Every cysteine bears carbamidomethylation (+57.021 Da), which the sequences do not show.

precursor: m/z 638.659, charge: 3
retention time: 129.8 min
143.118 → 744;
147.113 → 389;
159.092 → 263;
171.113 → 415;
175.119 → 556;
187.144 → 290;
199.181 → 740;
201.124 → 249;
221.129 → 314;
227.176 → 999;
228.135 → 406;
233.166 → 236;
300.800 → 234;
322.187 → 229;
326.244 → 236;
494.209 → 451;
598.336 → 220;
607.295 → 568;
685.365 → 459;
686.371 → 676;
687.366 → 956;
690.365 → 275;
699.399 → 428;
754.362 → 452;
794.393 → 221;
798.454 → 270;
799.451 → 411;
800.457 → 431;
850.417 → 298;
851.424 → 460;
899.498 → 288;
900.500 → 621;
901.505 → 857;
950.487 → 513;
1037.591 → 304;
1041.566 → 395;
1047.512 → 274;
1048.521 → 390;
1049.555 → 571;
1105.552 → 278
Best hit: HQNNIFIEDISDIVEK [90%]
Mods: none | Formula: C84H132N22O29 | Theoretical neutral mass: 1912.9531 Da | Backbone bonds with an ion: 6 of 15 | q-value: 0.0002 | Stretches of unproven order: H1-N4, E8-I10, S11-E15
Annotated peaks:
mz,ion
147.113,y1
494.209,b4
607.295,b5
690.365,y6
754.362,b6
850.417,b7-NH3
1047.512,y9
Looks chimeric with: GLGM(ox)TLSYLFR, charge 2, m/z 637.33; its peaks: b2 171.113, y1 175.119, b3 228.135, y2 322.187, y4 598.336, y5 685.365, y6 798.454, y7 899.498

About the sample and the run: Organism: Rattus norvegicus. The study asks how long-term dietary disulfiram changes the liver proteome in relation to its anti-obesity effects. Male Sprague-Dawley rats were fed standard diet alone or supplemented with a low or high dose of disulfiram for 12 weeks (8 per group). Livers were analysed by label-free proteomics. The sample: strain: Sprague-Dawley; material: liver; treatment: disulfiram; dose: 100 mg/kg body weight; medium: standard diet; time: 12 weeks. Digestion protease: trypsin. Instrument: Q Exactive, HCD.